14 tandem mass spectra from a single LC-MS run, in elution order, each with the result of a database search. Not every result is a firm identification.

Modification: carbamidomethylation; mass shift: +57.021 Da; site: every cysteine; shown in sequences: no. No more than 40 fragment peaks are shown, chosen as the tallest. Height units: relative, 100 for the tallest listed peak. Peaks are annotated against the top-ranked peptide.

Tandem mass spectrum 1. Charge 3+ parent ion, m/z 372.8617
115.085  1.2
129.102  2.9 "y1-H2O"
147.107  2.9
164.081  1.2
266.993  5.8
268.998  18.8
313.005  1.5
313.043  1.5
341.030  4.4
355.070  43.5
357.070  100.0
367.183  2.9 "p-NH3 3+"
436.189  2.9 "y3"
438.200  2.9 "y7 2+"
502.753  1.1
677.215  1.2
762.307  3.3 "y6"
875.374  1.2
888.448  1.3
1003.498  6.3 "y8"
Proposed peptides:
#1 LKLPDNCEK - fairly confident, 90%
Mods: only the fixed ones
Theoretical neutral mass: 1115.5645 Da
Precursor error: -1.1 ppm
Protein's organism: Cicer arietinum

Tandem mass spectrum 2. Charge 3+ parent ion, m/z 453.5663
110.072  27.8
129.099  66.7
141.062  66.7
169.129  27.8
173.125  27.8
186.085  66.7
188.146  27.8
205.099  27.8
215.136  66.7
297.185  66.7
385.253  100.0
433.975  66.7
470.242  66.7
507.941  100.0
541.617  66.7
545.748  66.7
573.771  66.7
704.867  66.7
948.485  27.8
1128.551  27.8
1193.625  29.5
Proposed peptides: no reliable match

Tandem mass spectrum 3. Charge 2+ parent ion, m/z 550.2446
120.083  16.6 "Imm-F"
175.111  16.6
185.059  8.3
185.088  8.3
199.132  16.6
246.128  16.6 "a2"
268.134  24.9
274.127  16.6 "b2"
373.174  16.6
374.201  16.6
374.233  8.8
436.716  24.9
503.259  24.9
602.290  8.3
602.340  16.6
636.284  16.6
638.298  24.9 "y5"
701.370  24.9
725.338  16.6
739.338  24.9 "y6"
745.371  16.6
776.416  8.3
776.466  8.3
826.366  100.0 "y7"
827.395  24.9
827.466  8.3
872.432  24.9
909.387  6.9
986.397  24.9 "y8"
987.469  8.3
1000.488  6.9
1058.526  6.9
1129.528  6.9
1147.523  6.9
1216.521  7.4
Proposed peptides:
#1 LCSTDFNSR - confident, 98%
Mods: only the fixed ones
Theoretical neutral mass: 1098.4764 Da
Precursor error: -1.6 ppm
Protein's organism: Cicer arietinum

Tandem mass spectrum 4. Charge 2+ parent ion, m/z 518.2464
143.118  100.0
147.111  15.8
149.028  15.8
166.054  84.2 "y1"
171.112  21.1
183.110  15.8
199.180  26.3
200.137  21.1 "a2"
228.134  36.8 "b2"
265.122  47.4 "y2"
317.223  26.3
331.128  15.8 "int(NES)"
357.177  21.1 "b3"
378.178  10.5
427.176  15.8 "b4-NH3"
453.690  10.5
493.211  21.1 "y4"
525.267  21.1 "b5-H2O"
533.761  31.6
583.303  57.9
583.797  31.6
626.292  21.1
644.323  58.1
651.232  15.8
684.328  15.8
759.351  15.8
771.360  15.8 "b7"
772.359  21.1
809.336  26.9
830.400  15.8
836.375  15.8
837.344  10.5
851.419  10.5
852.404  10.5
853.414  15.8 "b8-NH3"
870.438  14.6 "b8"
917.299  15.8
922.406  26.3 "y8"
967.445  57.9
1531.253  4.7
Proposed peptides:
#1 LNESVNNVM(+15.99) - fairly confident, 90%
Mods: oxidation on M9
Theoretical neutral mass: 1034.4703 Da
Precursor error: +7.7 ppm
Protein's organism: Cicer arietinum

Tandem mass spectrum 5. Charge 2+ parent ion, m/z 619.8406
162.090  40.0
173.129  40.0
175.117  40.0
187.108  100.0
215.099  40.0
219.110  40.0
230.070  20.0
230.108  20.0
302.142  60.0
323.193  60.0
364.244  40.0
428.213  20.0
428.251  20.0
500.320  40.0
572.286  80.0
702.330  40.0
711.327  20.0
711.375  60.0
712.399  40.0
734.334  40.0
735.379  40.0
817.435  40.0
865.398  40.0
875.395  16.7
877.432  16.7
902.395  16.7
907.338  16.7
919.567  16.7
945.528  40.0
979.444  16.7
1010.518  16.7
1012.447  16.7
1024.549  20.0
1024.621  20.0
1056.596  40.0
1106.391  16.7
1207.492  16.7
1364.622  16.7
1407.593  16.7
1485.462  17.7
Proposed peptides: no peptide assigned

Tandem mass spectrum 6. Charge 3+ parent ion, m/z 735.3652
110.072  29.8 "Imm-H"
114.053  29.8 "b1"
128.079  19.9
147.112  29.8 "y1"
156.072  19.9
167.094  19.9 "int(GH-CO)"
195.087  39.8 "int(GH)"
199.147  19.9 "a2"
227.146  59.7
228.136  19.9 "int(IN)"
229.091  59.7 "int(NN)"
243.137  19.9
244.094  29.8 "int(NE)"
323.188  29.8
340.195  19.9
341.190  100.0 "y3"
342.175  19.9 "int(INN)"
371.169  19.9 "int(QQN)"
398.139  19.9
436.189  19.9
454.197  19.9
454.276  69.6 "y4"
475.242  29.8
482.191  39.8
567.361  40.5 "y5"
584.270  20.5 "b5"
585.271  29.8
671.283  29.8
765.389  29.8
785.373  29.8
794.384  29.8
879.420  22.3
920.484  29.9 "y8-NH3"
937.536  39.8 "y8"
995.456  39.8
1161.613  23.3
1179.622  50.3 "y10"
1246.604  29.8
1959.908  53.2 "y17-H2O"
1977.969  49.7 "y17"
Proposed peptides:
#1 (+42.01)-AINNEGQQQNQNQQLIGHK - confident, 99%
Mods: acetylation on the N-terminus
Theoretical neutral mass: 2203.0730 Da
Precursor error: +0.3 ppm
Protein's organism: Cicer arietinum

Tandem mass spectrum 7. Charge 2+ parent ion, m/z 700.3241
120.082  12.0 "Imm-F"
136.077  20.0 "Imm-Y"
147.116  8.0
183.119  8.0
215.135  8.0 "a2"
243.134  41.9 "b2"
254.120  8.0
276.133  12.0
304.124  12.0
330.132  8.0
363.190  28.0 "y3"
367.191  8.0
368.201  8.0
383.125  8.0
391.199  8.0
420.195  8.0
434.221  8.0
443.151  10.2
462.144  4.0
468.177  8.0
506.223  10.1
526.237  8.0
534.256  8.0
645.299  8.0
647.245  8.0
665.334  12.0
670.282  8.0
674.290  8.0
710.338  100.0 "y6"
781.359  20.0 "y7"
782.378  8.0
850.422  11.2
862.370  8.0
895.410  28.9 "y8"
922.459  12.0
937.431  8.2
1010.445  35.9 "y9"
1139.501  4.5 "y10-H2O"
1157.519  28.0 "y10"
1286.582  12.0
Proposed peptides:
#1 IEFDNAPSYSEK - confident, 99%
Mods: none
Theoretical neutral mass: 1398.6303 Da
Precursor error: +2.4 ppm
Protein's organism: Cicer arietinum

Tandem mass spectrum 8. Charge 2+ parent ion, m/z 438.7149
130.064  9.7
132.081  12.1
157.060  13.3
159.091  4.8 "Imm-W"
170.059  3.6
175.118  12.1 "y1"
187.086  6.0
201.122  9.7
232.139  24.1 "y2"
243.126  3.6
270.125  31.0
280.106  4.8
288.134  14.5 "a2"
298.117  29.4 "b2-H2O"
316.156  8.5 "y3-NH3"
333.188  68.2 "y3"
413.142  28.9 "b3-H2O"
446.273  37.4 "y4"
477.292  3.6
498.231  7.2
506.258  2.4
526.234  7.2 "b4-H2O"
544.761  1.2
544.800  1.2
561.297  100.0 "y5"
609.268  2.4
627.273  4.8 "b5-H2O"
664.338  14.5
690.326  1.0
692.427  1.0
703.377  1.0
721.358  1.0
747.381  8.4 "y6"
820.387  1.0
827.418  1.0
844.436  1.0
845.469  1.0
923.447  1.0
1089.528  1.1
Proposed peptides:
#1 EWDITGR - confident, 99%
Mods: none
Theoretical neutral mass: 875.4137 Da
Precursor error: +1.7 ppm
Protein's organism: Cicer arietinum

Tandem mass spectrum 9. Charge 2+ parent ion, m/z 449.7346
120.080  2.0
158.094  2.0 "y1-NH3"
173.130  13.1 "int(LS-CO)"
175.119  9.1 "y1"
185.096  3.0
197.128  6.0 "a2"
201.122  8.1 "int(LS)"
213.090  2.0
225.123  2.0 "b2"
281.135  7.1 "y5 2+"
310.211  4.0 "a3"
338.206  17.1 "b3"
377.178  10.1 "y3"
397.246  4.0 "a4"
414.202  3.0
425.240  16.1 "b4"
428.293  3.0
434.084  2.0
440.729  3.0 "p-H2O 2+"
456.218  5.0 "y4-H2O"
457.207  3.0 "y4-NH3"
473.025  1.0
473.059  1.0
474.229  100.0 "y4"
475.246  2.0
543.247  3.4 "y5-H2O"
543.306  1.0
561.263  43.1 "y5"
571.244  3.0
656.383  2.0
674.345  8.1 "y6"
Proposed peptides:
#1 (-17.03)-QLLSPSDR - confident, 99%
Mods: cyclisation to pyroglutamate on the N-terminus
Theoretical neutral mass: 897.4556 Da
Precursor error: -1.1 ppm
Protein's organism: Cicer arietinum

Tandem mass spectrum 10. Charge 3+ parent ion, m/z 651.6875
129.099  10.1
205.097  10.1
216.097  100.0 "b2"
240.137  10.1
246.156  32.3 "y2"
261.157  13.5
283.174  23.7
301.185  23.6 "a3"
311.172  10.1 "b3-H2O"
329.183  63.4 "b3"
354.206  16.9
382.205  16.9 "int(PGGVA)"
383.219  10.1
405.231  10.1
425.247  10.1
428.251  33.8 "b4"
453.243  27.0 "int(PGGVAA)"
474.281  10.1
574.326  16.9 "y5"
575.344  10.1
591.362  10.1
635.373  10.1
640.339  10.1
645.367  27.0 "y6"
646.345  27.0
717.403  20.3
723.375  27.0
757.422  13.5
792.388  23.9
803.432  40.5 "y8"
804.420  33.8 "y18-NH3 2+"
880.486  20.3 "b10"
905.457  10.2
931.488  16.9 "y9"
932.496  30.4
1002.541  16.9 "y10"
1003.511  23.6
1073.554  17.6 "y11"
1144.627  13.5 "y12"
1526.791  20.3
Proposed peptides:
#1 TNIVPGGVAAAAQSAATLNAR - confident, 99%
Mods: none
Theoretical neutral mass: 1952.0439 Da
Precursor error: -1.7 ppm
Protein's organism: Cicer arietinum

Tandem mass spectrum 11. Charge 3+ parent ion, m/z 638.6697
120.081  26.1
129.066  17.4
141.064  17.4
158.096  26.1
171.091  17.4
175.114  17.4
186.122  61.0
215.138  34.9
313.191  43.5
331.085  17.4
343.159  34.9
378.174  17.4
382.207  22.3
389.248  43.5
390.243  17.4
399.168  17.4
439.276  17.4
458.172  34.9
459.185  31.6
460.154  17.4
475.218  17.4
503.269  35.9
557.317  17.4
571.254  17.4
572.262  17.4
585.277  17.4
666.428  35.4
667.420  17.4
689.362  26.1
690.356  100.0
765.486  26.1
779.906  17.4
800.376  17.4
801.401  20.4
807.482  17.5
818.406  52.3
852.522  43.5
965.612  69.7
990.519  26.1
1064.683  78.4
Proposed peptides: no peptide assigned

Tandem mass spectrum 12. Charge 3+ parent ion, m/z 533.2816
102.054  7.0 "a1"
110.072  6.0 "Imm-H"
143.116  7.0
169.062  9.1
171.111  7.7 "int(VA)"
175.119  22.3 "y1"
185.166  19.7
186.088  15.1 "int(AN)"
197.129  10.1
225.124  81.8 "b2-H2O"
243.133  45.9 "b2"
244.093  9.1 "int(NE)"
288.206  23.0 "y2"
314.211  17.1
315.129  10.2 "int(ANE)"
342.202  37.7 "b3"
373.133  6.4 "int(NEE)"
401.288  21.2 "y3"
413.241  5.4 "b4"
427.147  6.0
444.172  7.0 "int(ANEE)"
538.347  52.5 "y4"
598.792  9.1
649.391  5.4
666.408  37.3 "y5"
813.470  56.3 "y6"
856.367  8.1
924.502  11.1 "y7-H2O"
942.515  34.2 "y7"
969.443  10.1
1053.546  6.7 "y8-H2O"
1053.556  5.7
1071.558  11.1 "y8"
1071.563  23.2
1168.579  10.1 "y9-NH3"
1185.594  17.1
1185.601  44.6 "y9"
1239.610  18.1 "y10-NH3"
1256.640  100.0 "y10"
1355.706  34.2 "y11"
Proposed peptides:
#1 (+42.01)-SLVANEEFQHILR - confident, 99%
Mods: acetylation on the N-terminus
Theoretical neutral mass: 1596.8260 Da
Precursor error: -1.9 ppm

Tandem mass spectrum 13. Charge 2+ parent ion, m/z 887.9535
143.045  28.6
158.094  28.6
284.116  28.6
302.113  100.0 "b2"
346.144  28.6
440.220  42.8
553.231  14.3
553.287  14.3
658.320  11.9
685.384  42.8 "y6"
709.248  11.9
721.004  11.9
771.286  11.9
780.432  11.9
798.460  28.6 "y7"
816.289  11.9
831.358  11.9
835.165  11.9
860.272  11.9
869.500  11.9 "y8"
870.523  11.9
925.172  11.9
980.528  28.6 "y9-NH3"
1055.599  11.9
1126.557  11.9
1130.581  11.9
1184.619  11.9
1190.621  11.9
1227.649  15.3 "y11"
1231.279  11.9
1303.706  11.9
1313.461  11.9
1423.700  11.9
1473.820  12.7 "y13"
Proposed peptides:
#1 DWVFTEQALPNDLVK - fairly confident, 90%
Mods: none
Theoretical neutral mass: 1773.8938 Da
Precursor error: -0.7 ppm
Protein's organism: Cicer arietinum

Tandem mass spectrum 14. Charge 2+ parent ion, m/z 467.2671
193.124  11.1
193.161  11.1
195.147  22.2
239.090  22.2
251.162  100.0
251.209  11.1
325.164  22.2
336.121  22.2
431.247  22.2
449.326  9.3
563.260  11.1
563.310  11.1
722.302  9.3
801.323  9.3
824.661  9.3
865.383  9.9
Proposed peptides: no confident match

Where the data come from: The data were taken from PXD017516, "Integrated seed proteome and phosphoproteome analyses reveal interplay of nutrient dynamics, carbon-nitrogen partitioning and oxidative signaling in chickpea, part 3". Sample from Cicer arietinum. Sample conditions: material: seed; extract: TiO2 phosphopeptide enrichment. Protein digestion was performed with trypsin. Instrument: TripleTOF 6600.